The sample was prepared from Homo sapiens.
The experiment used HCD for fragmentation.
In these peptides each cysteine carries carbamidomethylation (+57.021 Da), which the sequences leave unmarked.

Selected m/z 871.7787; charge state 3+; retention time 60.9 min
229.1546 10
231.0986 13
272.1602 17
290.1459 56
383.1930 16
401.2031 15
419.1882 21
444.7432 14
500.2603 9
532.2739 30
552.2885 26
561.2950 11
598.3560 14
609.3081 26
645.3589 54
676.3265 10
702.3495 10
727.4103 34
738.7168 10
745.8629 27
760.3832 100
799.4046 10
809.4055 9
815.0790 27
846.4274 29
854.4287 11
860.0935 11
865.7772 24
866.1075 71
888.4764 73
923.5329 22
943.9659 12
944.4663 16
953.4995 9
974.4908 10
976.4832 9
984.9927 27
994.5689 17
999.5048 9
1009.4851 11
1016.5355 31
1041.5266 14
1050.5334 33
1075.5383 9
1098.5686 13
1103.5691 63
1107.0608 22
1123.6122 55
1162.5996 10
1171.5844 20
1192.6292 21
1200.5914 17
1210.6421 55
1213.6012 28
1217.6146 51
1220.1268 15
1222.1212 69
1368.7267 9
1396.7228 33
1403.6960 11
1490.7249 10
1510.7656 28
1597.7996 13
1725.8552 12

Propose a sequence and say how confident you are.
AVTELGRPVAESWNSQKDILEDR
ID confidence: firm, 99%

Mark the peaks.
290.1459 y2, 419.1882 y3, 532.2739 y4, 645.3589 y5, 760.3832 y6, 888.4764 y7, 444.7432 y7^2, 1016.5355 y8, 1103.5691 y9, 552.2885 y9^2, 1217.6146 y10, 609.3081 y10^2, 1403.6960 y11, 702.3495 y11^2, 1490.7249 y12, 745.8629 y12^2, 943.9659 y16^2, 1050.5334 y18^2, 1107.0608 y19^2, 1171.5844 y20^2, 1222.1212 y21^2, 815.0790 y21^3, 272.1602 b3, 401.2031 b4, 727.4103 b7, 923.5329 b9, 994.5689 b10, 1123.6122 b11, 1210.6421 b12, 1396.7228 b13, 1510.7656 b14, 1597.7996 b15, 799.4046 b15^2, 1725.8552 b16, 984.9927 b18^2, 1041.5266 b19^2, 1162.5996 b21^2, 999.5048 y8-NH3, 500.2603 y8-NH3^2, 1200.5914 y10-NH3, 1213.6012 y21-NH3^2, 383.1930 b4-H2O, 1192.6292 b12-H2O, 854.4287 b16-H2O^2, 976.4832 b18-NH3^2, 1368.7267 a13, 865.7772 prec-H2O^3, 866.1075 prec-NH3^3, 231.0986 TE internal, 944.4663 y16^2 isotope